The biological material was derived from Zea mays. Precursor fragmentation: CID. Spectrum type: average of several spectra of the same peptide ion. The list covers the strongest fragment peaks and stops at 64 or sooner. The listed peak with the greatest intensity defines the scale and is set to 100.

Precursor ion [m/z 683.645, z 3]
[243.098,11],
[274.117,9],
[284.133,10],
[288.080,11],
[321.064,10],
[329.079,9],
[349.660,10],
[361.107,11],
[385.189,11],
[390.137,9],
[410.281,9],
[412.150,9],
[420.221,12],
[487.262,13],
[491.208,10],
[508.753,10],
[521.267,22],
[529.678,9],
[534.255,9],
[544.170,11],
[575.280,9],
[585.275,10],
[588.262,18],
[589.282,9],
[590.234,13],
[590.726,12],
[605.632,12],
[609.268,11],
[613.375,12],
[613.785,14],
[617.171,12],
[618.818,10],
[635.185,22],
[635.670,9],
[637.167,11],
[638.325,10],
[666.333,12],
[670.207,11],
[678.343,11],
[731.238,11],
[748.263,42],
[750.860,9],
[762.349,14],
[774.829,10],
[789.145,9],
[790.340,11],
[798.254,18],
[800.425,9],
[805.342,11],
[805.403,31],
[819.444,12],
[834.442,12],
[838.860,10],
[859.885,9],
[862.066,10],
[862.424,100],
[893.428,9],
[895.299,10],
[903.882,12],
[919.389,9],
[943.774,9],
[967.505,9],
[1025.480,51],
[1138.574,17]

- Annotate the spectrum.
  y3 = 420.221 | y4 = 521.267 | y7 = 805.403 | y8 = 862.424 | y9 = 1025.480 | y10 = 1138.574 | b5 = 635.185 | b6 = 748.263 | b5-H2O = 617.171 | b6-NH3 = 731.238 | internal C(cam)AE = 361.107

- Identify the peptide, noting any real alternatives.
  NC(cam)C(cam)AEIYLYGGQVTSWK (firm)

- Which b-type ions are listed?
  b5 and b6.

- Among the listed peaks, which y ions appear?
  y3, y4, y7, y8, y9 and y10.

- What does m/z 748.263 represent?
  The ion observed at m/z 748.263 is b6. It represents the first 6 residues (NCCAEI), charge 1+.